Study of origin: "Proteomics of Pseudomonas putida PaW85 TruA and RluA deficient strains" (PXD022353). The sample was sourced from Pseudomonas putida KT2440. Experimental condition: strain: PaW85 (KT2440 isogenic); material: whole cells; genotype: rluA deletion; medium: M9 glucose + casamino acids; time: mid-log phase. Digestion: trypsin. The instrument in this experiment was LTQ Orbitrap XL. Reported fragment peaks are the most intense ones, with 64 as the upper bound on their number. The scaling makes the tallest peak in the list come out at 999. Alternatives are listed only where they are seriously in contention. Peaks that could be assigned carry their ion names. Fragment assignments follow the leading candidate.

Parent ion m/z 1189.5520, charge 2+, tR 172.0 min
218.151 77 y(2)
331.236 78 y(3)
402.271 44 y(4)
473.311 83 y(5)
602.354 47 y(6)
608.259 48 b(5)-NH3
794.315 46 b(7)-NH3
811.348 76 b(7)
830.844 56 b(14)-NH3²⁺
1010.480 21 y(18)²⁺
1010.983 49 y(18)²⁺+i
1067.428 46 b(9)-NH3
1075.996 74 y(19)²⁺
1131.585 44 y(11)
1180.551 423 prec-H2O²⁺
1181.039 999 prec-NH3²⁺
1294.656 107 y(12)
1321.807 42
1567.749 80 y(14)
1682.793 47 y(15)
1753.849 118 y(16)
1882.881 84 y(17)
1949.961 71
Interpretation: QVMHEADC(cam)LYTEAEVEAAIAK
Certainty: 0.99
PTMs: carbamidomethylation on C8
Elemental formula: C101H160N26O36S2
Precursor error: -1.5 ppm
Explained intensity: 96%
From protein: Hypoxanthine-guanine phosphoribosyltransferase (PP_0747, Q88PV1)
Observed mass: 2377.089 Da
Order not fixed by the main ion series: Q1-V2, C8-L9, T11-V15, A20-K21